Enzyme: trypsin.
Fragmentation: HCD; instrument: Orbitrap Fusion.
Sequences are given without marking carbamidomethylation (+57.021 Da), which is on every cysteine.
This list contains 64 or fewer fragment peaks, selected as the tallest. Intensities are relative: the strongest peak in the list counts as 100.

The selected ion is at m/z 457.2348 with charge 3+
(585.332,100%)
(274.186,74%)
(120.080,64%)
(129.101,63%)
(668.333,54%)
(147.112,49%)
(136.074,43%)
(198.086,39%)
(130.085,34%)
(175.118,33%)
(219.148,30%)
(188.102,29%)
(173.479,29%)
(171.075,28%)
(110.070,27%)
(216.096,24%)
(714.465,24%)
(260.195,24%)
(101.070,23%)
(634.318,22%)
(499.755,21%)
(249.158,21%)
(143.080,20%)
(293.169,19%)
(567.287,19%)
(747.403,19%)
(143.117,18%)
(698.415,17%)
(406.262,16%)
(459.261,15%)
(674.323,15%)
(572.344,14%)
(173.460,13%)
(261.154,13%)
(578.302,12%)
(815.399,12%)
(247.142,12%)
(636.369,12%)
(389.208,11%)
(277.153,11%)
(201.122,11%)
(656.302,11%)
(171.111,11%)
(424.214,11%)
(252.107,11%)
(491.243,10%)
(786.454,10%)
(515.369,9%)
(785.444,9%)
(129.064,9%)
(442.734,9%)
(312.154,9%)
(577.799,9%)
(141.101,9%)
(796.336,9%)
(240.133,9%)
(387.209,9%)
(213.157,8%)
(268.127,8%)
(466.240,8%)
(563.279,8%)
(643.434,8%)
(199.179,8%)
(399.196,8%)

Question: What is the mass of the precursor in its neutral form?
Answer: In daltons, 1368.683, from (m/z − 1.00728) × 3.

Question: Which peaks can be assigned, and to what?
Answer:
- y1, 147.112
- y2, 260.195
- y5, 634.318
- y6, 747.403
- y7²⁺, 442.734
- y8²⁺, 499.755
- y10²⁺, 577.799
- b2, 216.096
- y1-H2O, 129.101
- y1-NH3, 130.085
- y8-NH3²⁺, 491.243
- b2-H2O, 198.086
- a2, 188.102
- immonium H, 110.070
- y10²⁺ 13C, 578.302

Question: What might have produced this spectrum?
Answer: NTGVNHLCDVLK, probability 99%
Probable co-eluting peptide: VFTTGFSR, charge 2, m/z 457.74; its peaks: y1 175.118, b2 247.142, y4 466.240, y5 567.287, y6 668.333, y7 815.399